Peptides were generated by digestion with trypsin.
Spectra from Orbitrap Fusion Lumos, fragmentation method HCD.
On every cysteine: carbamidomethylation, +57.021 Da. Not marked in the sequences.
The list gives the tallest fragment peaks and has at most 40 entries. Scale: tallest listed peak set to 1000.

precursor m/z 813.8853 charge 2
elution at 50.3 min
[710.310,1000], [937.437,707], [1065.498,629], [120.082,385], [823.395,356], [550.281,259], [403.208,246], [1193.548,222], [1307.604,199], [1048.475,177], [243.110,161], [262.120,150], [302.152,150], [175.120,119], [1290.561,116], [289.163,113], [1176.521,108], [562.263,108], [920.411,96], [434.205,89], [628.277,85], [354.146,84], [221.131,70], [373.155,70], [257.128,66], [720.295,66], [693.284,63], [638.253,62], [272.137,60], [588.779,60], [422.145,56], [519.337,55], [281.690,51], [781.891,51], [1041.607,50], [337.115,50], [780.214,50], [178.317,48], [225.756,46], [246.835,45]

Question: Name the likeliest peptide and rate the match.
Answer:
1. ATFNQQNICFNNR: confident

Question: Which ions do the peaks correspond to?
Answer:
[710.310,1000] y5, [937.437,707] y7, [1065.498,629] y8, [120.082,385] imm F, [823.395,356] y6, [550.281,259] y4, [403.208,246] y3, [1193.548,222] y9, [1307.604,199] y10, [1048.475,177] y8-NH3, [243.110,161] int. NQ, [262.120,150] int. FN, [302.152,150] b3-H2O, [175.120,119] y1, [1290.561,116] y10-NH3, [289.163,113] y2, [1176.521,108] y9-NH3, [562.263,108] b5, [920.411,96] y7-NH3, [434.205,89] b4, [628.277,85] ?, [354.146,84] ?, [221.131,70] ?, [373.155,70] ?, [257.128,66] int. QQ, [720.295,66] ?, [693.284,63] y5-NH3, [638.253,62] ?, [272.137,60] y2-NH3, [588.779,60] y9-NH3++, [422.145,56] ?, [519.337,55] ?, [281.690,51] ?, [781.891,51] ?, [1041.607,50] ?, [337.115,50] ?, [780.214,50] ?, [178.317,48] ?, [225.756,46] ?, [246.835,45] ?

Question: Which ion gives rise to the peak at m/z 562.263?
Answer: Identity of m/z 562.263: b5 - the first 5 residues (ATFNQ), charge 1+.

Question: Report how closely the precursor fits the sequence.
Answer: The mass error is +11.8 ppm, as the calculated m/z is 813.8757.